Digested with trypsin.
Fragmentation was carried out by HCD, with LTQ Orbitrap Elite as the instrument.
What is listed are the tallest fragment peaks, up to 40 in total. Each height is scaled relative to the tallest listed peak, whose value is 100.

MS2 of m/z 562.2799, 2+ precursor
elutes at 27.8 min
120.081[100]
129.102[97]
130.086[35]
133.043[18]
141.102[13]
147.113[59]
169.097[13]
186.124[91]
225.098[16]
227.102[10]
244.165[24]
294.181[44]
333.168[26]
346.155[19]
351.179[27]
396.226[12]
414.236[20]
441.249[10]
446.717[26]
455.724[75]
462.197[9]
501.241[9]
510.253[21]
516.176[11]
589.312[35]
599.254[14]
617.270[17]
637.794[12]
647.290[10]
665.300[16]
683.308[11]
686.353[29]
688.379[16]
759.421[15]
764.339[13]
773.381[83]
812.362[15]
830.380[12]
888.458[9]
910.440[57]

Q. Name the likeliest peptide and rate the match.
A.
* NVHSGSTFFK - 99%

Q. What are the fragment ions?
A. 147.113 is y1 | 294.181 is y2 | 441.249 is y3 | 686.353 is y6 | 773.381 is y7 | 910.440 is y8 | 455.724 is y8++ | 351.179 is b3 | 683.308 is b7 | 830.380 is b8 | 129.102 is y1-H2O | 130.086 is y1-NH3 | 446.717 is y8-H2O++ | 333.168 is b3-H2O | 665.300 is b7-H2O | 812.362 is b8-H2O | 186.124 is a2 | 225.098 is internal HS | 120.081 is immonium F

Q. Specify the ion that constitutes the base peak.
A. m/z 120.081, ion immonium F, the immonium ion of phenylalanine.

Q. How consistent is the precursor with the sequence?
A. Theoretical m/z = 562.2802, thus error = -0.5 ppm.